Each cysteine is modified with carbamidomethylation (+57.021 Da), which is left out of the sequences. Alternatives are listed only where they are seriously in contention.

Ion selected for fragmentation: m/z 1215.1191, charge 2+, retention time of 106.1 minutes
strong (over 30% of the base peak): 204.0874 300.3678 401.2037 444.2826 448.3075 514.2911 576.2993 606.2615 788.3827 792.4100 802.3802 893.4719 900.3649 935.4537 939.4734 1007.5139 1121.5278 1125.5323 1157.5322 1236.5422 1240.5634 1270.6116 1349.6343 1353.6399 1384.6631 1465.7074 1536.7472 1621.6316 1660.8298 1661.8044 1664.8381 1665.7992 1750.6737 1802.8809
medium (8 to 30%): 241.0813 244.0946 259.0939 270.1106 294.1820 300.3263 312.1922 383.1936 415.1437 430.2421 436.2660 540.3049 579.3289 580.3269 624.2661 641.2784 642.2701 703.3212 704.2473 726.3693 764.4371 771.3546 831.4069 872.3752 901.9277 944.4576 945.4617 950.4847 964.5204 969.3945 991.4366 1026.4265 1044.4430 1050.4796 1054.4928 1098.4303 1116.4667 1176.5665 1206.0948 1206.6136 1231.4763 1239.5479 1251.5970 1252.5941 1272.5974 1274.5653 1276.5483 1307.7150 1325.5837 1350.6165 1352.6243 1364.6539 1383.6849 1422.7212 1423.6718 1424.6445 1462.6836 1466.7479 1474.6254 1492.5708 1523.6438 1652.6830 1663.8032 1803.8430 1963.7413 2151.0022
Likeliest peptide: DATLLIHEATLEDGLEEEAVEK(+4.03)
Confidence: confident
Not ruled out: none in contention
PTMs: a SILAC label on K22
Chemical formula: C104H165[2H]4N25O41
Calculated monoisotopic mass: 2428.2159 Da
Share of listed intensity explained: 20%
From protein: Zinc phosphodiesterase ELAC protein 2 (ELAC2, Q9BQ52)
Protein positions: 679-700
Fragment matches: 270.11 = b3-H2O | 383.19 = b4-H2O | 401.20 = b4 | 514.29 = b5 | 579.33 = y5 | 764.44 = b7 | 893.47 = b8 | 901.93 = y16++ | 950.48 = y8 | 964.52 = b9 | 1007.51 = y9 | 1206.09 = prec-H2O++ | 1206.61 = prec-NH3++ | 1251.60 = y11 | 1252.59 = y11 isotope | 1364.65 = y12 | 1422.72 = b13 | 1465.71 = y13 | 1536.75 = y14 | 1665.80 = y15 | 1802.88 = y16

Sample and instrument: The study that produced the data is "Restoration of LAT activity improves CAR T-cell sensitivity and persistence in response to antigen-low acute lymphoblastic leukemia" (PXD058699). The sample originates from Homo sapiens. The peptides come from proteins digested with trypsin. Peptides were fragmented with HCD and the spectra were recorded on Q Exactive HF-X.